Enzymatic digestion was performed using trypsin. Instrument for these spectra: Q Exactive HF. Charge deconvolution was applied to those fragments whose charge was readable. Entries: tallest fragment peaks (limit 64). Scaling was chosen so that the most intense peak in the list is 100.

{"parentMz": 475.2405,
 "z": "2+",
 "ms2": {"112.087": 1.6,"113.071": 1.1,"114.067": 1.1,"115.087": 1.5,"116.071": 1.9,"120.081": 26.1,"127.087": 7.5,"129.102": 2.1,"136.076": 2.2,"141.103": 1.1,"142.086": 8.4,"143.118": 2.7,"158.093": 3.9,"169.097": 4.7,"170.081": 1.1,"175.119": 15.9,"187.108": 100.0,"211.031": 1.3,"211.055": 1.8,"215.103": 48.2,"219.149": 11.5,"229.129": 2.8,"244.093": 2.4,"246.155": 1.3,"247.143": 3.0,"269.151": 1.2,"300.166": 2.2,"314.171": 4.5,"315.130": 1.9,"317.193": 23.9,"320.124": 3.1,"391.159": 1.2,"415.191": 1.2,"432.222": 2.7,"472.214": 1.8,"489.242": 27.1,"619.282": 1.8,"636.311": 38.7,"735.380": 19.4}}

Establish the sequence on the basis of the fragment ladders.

The precursor appears at m/z 475.2405 with charge 2+; its neutral mass is 948.466 Da.

y ions, from the C-terminus, starting at water plus a proton (19.018):
y1 175.119: +156.101 = R
y2 246.155: +71.036 = A
y3 317.193: +71.038 = A
y4 432.222: +115.029 = D
y5 489.242: +57.020 = G
y6 636.311: +147.069 = F
y7 735.380: +99.069 = V
MH+ exceeds the last y ion by 214.09, corresponding to maybe D + V; order not shown

Beginning at a proton (1.007), read the b ions from the N-terminus:
b2 215.103: +214.096 = maybe D + V; order not shown
b3 314.171: +99.068 = V

From these steps alone: <214.096>VFGDAAR.

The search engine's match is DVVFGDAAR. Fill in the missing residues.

214.096 Da is DV, whose residues add up to 214.095.
Peptide mass: 948.466 Da (calculated).

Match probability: 0.99
Ions assigned:
175.119  y1 +R
246.155  y2 +A
317.193  y3 +A
432.222  y4 +D
489.242  y5 +G
636.311  y6 +F
735.380  y7 +V
215.103  b2 +DV
314.171  b3 +V
158.093  y1-NH3
229.129  y2-NH3
300.166  y3-NH3
415.191  y4-NH3
472.214  y5-NH3
619.282  y6-NH3
187.108  a2
219.149  internal VF-CO
244.093  internal GDA
247.143  internal VF
315.130  internal GDAA
320.124  internal FGD
391.159  internal FGDA
112.087  imm. R-NH3
120.081  imm. F